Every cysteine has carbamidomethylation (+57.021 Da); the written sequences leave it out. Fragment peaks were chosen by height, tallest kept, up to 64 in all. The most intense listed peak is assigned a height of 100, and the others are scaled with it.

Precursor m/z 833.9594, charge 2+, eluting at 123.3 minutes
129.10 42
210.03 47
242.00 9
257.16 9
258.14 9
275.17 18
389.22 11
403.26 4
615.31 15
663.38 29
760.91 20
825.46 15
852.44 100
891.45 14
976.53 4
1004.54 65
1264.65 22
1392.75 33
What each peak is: y2 (275.17); y3 (403.26); y5 (663.38); b5 (615.31); b7 (891.45); b8 (1004.54); b10 (1264.65); b11 (1392.75); b12²⁺ (760.91); y1-H2O (129.10); y2-H2O (257.16); y2-NH3 (258.14); precursor-NH3²⁺ (825.46); internal PYK (389.22)
Candidate: TRLEDLYLPYKQK
Est. probability: 99%
Mods: none
Formula: C77H123N19O22
Matched intensity: 66%
Cleavages seen: 6 of 12
Protein match: Transcriptional accessory protein (yhgF, Q88R88)
Position in protein: 183-195
Protein's organism: Pseudomonas putida
Residues the ladder does not order: T1-D5, L6-Y7, P9-Y10

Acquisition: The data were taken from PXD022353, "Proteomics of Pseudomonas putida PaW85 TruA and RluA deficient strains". Biological source: Pseudomonas putida KT2440. The sample: strain: PaW85 (KT2440 isogenic); material: whole cells; genotype: wild type; medium: M9 glucose + casamino acids; time: mid-log phase. Proteins were proteolysed with trypsin. The mass spectrometer was LTQ Orbitrap XL.